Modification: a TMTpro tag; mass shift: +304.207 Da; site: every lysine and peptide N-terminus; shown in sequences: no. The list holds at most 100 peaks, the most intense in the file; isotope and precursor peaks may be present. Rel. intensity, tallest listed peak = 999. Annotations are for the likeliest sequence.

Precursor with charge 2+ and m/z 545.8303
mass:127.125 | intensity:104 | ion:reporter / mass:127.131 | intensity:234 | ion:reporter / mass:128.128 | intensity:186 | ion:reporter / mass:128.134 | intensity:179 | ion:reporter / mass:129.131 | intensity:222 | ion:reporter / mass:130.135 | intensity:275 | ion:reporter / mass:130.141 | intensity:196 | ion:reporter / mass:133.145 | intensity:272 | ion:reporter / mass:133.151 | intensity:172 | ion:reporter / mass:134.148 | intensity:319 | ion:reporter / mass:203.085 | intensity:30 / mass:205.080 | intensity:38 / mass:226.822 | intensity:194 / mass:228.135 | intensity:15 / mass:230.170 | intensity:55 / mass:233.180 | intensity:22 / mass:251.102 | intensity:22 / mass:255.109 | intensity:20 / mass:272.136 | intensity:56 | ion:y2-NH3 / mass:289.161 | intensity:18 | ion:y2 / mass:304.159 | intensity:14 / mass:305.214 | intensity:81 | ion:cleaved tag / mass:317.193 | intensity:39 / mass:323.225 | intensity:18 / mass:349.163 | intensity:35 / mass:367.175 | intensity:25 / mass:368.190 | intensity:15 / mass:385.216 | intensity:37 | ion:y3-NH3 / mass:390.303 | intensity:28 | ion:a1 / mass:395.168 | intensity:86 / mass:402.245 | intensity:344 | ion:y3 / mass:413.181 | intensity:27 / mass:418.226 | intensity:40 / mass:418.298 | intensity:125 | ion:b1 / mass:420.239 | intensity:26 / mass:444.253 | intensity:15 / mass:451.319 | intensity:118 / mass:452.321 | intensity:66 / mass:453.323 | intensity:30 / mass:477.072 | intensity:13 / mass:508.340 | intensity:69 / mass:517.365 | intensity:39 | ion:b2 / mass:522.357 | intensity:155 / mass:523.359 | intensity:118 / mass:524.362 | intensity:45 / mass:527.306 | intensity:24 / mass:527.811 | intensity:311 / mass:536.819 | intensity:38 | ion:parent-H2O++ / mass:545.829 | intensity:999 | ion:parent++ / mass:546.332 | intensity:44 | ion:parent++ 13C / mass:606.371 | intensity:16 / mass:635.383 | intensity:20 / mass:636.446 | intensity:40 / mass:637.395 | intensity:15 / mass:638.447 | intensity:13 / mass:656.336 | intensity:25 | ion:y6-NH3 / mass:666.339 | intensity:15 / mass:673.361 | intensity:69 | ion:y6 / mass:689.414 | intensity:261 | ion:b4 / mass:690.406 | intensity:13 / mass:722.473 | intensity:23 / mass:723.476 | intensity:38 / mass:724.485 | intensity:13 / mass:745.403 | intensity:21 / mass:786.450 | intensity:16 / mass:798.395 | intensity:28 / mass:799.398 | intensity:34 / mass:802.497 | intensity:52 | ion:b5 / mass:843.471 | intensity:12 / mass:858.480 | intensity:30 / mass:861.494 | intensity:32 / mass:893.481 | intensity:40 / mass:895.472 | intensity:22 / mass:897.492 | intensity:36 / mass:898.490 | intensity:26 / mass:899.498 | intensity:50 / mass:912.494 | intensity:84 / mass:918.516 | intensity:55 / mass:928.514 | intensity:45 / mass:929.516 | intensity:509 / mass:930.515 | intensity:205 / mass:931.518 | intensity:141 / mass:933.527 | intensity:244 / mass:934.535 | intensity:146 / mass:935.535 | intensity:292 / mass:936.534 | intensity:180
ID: IVGDINR
Reliability: more likely than not, 70%
Also possible: something unlisted - less likely, 30%

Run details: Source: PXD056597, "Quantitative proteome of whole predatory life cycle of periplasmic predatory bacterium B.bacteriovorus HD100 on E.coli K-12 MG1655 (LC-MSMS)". Species of origin: Bdellovibrio bacteriovorus HD100. Conditions of this sample: strain: HD100 and K-12 MG1655; material: cell pellet; genotype: wild type; medium: Ca/HEPES buffer. The digesting enzyme was trypsin. Note that the instrument was Orbitrap Fusion Lumos.